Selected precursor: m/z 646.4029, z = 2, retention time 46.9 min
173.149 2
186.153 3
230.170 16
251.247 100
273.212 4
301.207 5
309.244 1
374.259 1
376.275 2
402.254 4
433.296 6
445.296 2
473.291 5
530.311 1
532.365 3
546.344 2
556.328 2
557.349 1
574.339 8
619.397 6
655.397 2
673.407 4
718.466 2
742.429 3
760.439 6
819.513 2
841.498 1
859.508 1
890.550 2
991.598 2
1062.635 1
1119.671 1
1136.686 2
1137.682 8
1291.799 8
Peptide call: [+229.1629]-ATATVSVGK[+229.1629]
Confidence in the match: very strong, 99%
Other contenders: -
Modifications: a TMT 6/10/11-plex tag on the N-terminus and a TMT 6/10/11-plex tag on K9; Molecular formula: C51[13C]8H104N12[15N]2O17; Source protein: Epiplakin (EPPK1, P58107); Location: 494-502
Interpreted peaks: {"230.17": "intact tag", "273.21": "a1", "301.21": "b1", "374.26": "a2", "376.28": "y1", "402.25": "b2", "433.30": "y2", "445.30": "a3", "473.29": "b3", "532.37": "y3", "546.34": "a4", "556.33": "b4-H2O", "574.34": "b4", "619.40": "y4", "655.40": "b5-H2O", "673.41": "b5", "718.47": "y5", "742.43": "b6-H2O", "760.44": "b6", "819.51": "y6", "841.50": "b7-H2O", "859.51": "b7", "890.55": "y7", "991.60": "y8", "1291.80": "prec"}

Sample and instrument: Sample organism: Homo sapiens. Sample details: material: colon tissue (tumor and matched normal adjacent tissue); clinical group: colorectal cancer patient; extract: MHC class I immunoprecipitation (W6/32); tmt channels: normal adjacent tissue (126) and tumor (127N). Proteins were proteolysed with trypsin. The measurements were made on Orbitrap Exploris 480.